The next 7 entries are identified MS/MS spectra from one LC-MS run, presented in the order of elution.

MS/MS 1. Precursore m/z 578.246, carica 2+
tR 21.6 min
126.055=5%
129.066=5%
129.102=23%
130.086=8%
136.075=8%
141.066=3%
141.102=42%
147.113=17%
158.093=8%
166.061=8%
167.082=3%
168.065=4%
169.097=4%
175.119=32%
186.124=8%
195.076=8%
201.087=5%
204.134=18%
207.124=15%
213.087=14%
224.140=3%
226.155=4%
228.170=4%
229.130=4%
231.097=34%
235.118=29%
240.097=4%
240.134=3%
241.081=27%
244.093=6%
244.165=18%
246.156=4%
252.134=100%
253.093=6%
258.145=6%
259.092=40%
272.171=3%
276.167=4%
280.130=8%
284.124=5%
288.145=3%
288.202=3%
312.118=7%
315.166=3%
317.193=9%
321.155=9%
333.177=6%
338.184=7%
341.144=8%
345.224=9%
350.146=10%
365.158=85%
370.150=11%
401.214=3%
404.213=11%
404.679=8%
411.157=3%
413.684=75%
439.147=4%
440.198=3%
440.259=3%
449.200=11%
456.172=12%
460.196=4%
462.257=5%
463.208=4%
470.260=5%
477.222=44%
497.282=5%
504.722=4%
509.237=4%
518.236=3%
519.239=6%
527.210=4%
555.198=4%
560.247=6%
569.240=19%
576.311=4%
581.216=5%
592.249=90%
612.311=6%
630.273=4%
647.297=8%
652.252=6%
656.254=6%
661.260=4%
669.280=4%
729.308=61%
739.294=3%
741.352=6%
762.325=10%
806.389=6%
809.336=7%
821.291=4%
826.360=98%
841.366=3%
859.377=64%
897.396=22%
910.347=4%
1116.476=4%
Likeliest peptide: EEAPHDC(cam)AAR
Certainty: almost certain, 99%
Labelled peaks: 141.10 (int(AP-CO)); 158.09 (y1-NH3); 169.10 (int(AP)); 175.12 (y1); 201.09 (int(EA)); 207.12 (int(PH-CO)); 229.13 (y2-NH3); 231.10 (a2); 235.12 (int(PH)); 241.08 (b2-H2O); 246.16 (y2); 253.09 (int(HD)); 259.09 (b2); 312.12 (b3-H2O); 317.19 (y3); 350.15 (int(PHD)); 365.16 (y6^2+); 404.68 (y7-H2O^2+); 413.68 (y7^2+); 440.20 (y8-H2O^2+); 449.20 (y8^2+); 460.20 (y4-NH3); 477.22 (y4); 504.72 (y9-H2O^2+); 569.24 (p-H2O^2+); 581.22 (int(PHDC(cam)A)); 592.25 (y5); 652.25 (int(PHDC(cam)AA)); 661.26 (b6-H2O); 729.31 (y6); 809.34 (y7-NH3); 821.29 (b7-H2O); 826.36 (y7); 897.40 (y8)

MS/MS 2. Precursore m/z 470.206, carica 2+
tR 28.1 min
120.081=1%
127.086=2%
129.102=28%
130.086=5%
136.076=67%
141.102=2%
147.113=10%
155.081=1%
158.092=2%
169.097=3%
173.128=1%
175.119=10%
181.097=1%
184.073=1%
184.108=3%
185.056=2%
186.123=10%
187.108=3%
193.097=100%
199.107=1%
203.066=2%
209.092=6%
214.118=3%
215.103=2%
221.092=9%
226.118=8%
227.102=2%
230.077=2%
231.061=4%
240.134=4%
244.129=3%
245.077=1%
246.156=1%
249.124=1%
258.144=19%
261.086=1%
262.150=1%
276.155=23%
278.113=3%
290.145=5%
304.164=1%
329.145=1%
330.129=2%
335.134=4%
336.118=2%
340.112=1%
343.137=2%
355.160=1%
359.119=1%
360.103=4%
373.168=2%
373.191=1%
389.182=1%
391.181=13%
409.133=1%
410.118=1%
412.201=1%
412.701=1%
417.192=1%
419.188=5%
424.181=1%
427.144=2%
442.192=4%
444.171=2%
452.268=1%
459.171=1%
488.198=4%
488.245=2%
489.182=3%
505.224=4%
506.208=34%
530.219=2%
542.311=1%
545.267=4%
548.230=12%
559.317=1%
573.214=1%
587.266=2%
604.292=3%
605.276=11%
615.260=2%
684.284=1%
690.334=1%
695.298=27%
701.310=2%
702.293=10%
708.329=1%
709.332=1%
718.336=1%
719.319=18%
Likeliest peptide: GYNVN(deam)DEK
Certainty: highly likely, 95%
Labelled peaks: 129.10 (y1-H2O); 130.09 (y1-NH3); 136.08 (imm Y); 147.11 (y1); 186.12 (int(NV-CO)); 187.11 (int(VN(deam)-CO)); 193.10 (a2); 203.07 (int(N(deam)D-CO)); 214.12 (int(NV)); 215.10 (int(VN(deam))); 221.09 (b2); 231.06 (int(N(deam)D)); 245.08 (int(DE)); 258.14 (y2-H2O); 276.16 (y2); 278.11 (int(YN)); 329.15 (int(NVN(deam))); 330.13 (int(VN(deam)D)); 335.13 (b3); 360.10 (int(N(deam)DE)); 373.17 (y3-H2O); 391.18 (y3); 444.17 (int(NVN(deam)D)); 459.17 (int(VN(deam)DE)); 488.20 (y4-H2O); 489.18 (y4-NH3); 506.21 (y4); 587.27 (y5-H2O); 605.28 (y5); 701.31 (y6-H2O); 702.29 (y6-NH3); 719.32 (y6)

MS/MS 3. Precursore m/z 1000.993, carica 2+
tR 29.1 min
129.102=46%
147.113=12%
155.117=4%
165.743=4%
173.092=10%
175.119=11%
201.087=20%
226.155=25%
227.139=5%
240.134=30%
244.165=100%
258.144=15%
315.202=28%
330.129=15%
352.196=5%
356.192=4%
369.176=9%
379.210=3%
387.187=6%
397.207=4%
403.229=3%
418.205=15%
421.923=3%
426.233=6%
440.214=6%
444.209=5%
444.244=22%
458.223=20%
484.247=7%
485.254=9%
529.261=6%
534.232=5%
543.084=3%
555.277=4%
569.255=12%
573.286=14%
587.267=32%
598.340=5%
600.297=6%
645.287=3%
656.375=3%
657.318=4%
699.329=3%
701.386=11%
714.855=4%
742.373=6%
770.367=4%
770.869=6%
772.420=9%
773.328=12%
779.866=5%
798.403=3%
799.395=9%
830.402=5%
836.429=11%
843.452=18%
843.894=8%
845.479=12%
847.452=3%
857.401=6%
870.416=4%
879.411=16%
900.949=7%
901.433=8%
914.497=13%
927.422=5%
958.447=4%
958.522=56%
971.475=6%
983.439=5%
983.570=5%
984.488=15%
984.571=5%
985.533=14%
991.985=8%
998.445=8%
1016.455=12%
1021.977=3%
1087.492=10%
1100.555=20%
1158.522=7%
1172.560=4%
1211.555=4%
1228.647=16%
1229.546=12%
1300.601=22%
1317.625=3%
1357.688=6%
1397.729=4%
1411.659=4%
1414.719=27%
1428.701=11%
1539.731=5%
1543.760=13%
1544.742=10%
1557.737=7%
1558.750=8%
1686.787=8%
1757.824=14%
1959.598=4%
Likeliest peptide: AEEKEGEKDAAAAKEEAPK
Certainty: almost certain, 99%
Labelled peaks: 129.10 (y1-H2O); 147.11 (y1); 173.09 (a2); 201.09 (b2); 226.16 (y2-H2O); 227.14 (y2-NH3); 240.13 (int(EK-H2O)); 244.17 (y2); 258.14 (int(EK)); 315.20 (y3); 330.13 (b3); 369.18 (int(EEK-H2O)); 387.19 (int(EEK)); 426.23 (y4-H2O); 440.21 (b4-H2O); 444.21 (int(EKEG)); 444.24 (y4); 458.22 (b4); 555.28 (y5-H2O); 569.26 (b5-H2O); 573.29 (y5); 587.27 (b5); 701.39 (y6); 714.86 (b14^2+); 770.37 (b15-H2O^2+); 770.87 (b15-NH3^2+); 772.42 (y7); 773.33 (b7); 836.43 (y16^2+); 843.45 (y8); 843.89 (b16^2+); 870.42 (b17-H2O^2+); 879.41 (b17^2+); 900.95 (y17^2+); 901.43 (b8); 914.50 (y9); 985.53 (y10); 991.99 (p-H2O^2+); 998.45 (b9-H2O); 1016.46 (b9); 1087.49 (b10); 1100.56 (y11); 1158.52 (b11); 1211.56 (b12-H2O); 1228.65 (y12); 1300.60 (b13); 1357.69 (y13); 1411.66 (b14-NH3); 1414.72 (y14); 1428.70 (b14); 1539.73 (b15-H2O); 1543.76 (y15); 1557.74 (b15); 1558.75 (b15 iso1); 1686.79 (b16); 1757.82 (b17)

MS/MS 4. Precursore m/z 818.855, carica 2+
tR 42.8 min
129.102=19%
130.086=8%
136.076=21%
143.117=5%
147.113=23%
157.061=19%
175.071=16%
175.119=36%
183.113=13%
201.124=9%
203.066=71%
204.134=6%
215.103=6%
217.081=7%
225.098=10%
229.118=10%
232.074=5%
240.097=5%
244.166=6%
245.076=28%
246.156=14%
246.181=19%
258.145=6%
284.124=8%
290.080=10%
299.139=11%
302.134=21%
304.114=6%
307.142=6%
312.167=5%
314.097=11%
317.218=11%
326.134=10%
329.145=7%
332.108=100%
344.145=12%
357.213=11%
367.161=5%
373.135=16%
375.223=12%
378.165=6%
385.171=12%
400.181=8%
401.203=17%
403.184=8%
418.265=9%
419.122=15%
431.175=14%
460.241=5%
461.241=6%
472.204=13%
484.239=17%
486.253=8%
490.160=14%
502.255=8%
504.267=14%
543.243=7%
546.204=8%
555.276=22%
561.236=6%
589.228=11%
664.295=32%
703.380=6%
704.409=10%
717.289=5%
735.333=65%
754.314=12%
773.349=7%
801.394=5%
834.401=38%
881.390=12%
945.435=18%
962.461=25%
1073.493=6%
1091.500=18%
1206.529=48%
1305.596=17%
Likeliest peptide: SDEVDEQVAC(cam)Q(deam)EVK
Certainty: almost certain, 99%
Labelled peaks: 129.10 (y1-H2O); 130.09 (y1-NH3); 147.11 (y1); 175.07 (a2); 201.12 (int(EV-CO)); 203.07 (b2); 215.10 (int(VD)); 217.08 (int(DE-CO)); 229.12 (int(EV)); 232.07 (int(AC(cam))); 245.08 (int(DE)); 246.18 (y2); 290.08 (int(C(cam)Q(deam))); 304.11 (a3); 314.10 (b3-H2O); 326.13 (int(DEV-H2O)); 332.11 (b3); 344.15 (int(DEV)); 357.21 (y3-H2O); 373.14 (int(DEQ)); 375.22 (y3); 403.18 (a4); 419.12 (int(C(cam)Q(deam)E)); 431.18 (b4); 472.20 (int(VDEQ)); 486.25 (y4-H2O); 490.16 (int(AC(cam)Q(deam)E)); 504.27 (y4); 546.20 (b5); 664.30 (y5); 735.33 (y6); 834.40 (y7); 945.44 (y8-NH3); 962.46 (y8); 1073.49 (y9-H2O); 1091.50 (y9); 1206.53 (y10); 1305.60 (y11)

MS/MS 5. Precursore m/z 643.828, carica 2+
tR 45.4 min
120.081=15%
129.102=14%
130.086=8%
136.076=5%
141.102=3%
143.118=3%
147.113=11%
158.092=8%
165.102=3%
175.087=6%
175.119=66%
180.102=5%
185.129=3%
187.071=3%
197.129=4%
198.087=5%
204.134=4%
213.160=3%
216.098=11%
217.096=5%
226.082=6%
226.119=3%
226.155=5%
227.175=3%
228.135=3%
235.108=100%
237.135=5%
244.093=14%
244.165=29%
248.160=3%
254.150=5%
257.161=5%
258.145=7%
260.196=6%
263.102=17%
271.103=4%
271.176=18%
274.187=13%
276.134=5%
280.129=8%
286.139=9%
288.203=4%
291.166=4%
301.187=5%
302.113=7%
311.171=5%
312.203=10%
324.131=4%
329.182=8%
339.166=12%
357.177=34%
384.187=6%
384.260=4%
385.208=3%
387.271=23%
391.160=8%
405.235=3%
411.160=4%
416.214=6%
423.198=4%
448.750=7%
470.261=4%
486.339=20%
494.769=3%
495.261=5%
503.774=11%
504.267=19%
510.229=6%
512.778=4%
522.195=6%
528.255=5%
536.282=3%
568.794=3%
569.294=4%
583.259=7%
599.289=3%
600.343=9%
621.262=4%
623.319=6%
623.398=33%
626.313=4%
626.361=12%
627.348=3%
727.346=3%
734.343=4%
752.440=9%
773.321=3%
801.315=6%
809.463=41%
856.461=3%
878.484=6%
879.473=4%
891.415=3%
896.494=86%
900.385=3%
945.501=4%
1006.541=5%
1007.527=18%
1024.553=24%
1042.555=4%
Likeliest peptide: DFQSGQ(deam)HVIVR
Certainty: almost certain, 99%
Labelled peaks: 120.08 (imm F); 158.09 (y1-NH3); 175.12 (y1); 187.07 (int(GQ(deam))); 198.09 (int(QS-H2O)); 213.16 (int(VI)); 216.10 (int(QS)); 235.11 (a2); 237.14 (int(HV)); 257.16 (y2-NH3); 263.10 (b2); 274.19 (y2); 276.13 (int(FQ)); 312.20 (y5^2+); 324.13 (int(GQ(deam)H)); 387.27 (y3); 391.16 (b3); 405.24 (y7^2+); 411.16 (int(SGQ(deam)H)); 423.20 (int(GQ(deam)HV)); 448.75 (y8^2+); 486.34 (y4); 503.77 (y9-H2O^2+); 504.27 (y9-NH3^2+); 512.78 (y9^2+); 623.40 (y5); 752.44 (y6); 773.32 (a7); 801.32 (b7); 809.46 (y7); 878.48 (y8-H2O); 879.47 (y8-NH3); 896.49 (y8); 900.39 (b8); 1006.54 (y9-H2O); 1007.53 (y9-NH3); 1024.55 (y9)

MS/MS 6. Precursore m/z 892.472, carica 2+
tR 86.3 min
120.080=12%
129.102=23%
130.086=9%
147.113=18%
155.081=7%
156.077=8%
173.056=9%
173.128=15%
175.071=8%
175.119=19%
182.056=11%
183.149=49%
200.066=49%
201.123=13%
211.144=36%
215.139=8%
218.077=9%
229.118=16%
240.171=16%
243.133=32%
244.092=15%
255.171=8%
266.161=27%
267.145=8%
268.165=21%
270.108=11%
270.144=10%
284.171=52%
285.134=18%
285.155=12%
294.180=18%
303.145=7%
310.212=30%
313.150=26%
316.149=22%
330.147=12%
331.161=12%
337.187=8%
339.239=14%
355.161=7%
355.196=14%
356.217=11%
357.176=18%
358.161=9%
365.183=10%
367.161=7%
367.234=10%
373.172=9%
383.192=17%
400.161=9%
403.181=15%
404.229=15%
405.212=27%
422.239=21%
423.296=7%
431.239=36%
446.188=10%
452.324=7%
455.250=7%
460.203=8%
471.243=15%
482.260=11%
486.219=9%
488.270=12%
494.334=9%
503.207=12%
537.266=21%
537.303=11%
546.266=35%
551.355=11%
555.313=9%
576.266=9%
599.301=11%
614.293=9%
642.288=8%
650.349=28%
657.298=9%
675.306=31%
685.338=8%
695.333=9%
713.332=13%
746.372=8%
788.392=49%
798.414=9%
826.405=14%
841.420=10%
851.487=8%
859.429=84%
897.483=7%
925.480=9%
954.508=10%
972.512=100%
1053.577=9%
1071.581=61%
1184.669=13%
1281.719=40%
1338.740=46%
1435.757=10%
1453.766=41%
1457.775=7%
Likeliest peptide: (carb)-SSLDGPIVLAIEDFHK
Certainty: highly likely, 90%
Labelled peaks: 120.08 (imm F); 129.10 (y1-H2O); 130.09 (y1-NH3); 147.11 (y1); 155.08 (int(GP)); 173.06 (int(DG)); 173.13 (int(SL-CO)); 183.15 (int(PI-CO)); 200.07 (b2-H2O); 201.12 (int(SL)); 211.14 (int(PI)); 215.14 (int(IE-CO)); 218.08 (b2); 229.12 (int(LD)); 243.13 (int(IE)); 266.16 (y2-H2O); 267.15 (y2-NH3); 268.17 (int(GPI)); 270.11 (int(DGP)); 284.17 (y2); 285.13 (int(FH)); 310.21 (int(PIV)); 313.15 (b3-H2O); 316.15 (int(SLD)); 331.16 (b3); 358.16 (int(IED)); 367.23 (int(GPIV)); 373.17 (int(SLDG)); 383.19 (int(LDGP)); 400.16 (int(DFH)); 423.30 (int(PIVL)); 431.24 (y3); 446.19 (b4); 494.33 (int(PIVLA)); 503.21 (b5); 546.27 (y4); 657.30 (y5-H2O); 675.31 (y5); 695.33 (b7-H2O); 788.39 (y6); 841.42 (y7-H2O); 859.43 (y7); 954.51 (y8-H2O); 972.51 (y8); 1053.58 (y9-H2O); 1071.58 (y9); 1184.67 (y10); 1281.72 (y11); 1338.74 (y12); 1435.76 (y13-H2O); 1453.77 (y13)

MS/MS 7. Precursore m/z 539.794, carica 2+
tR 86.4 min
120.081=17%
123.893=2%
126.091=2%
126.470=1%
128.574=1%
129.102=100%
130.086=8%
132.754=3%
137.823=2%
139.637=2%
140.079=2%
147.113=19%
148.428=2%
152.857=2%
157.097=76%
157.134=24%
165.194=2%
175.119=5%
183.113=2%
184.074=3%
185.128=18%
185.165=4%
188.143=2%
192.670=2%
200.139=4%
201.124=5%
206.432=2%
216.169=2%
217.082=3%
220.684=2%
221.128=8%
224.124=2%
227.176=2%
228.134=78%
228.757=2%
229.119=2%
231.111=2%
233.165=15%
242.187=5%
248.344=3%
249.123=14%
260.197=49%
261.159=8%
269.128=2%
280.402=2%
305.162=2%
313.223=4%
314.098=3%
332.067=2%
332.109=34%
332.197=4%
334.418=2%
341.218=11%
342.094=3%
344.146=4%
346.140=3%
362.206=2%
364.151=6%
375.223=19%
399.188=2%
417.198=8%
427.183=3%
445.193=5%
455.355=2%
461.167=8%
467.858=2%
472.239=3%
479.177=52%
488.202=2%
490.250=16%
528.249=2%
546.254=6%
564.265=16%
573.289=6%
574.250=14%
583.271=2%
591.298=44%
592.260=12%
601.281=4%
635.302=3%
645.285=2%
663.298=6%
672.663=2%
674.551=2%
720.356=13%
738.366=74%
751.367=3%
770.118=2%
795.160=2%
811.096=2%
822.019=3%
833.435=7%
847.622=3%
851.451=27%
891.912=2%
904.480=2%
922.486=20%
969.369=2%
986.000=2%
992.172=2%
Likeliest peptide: (carb)-LAIFTDDIK
Certainty: almost certain, 99%
Labelled peaks: 120.08 (imm F); 129.10 (a1); 130.09 (y1-NH3); 147.11 (y1); 157.10 (b1); 157.13 (int(AI-CO)); 185.13 (int(AI)); 200.14 (a2); 201.12 (int(DI-CO)); 217.08 (int(TD)); 221.13 (int(FT-CO)); 228.13 (b2); 229.12 (int(DI)); 231.11 (int(FT-H2O)); 233.17 (int(IF-CO)); 242.19 (y2-H2O); 249.12 (int(FT)); 260.20 (y2); 261.16 (int(IF)); 313.22 (a3); 314.10 (int(TDD-H2O)); 332.11 (int(TDD)); 332.20 (int(AIF)); 341.22 (b3); 344.15 (int(DDI)); 346.14 (int(FTD-H2O)); 362.21 (int(IFT)); 364.15 (int(FTD)); 375.22 (y3); 445.19 (int(TDDI)); 472.24 (y4-H2O); 479.18 (int(FTDD)); 490.25 (y4); 573.29 (y5-H2O); 591.30 (y5); 720.36 (y6-H2O); 738.37 (y6); 833.44 (y7-H2O); 851.45 (y7); 904.48 (y8-H2O); 922.49 (y8)

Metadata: The sample was obtained from Homo sapiens. Recorded for this sample: clinical group: histologically normal; time: fetal; material: brain; extract: basic reversed-phase peptide fractionation; method: basic reversed-phase fractionation, LTQ Orbitrap Elite; fraction: 21. Digestion enzyme: trypsin. The fragments were produced by HCD.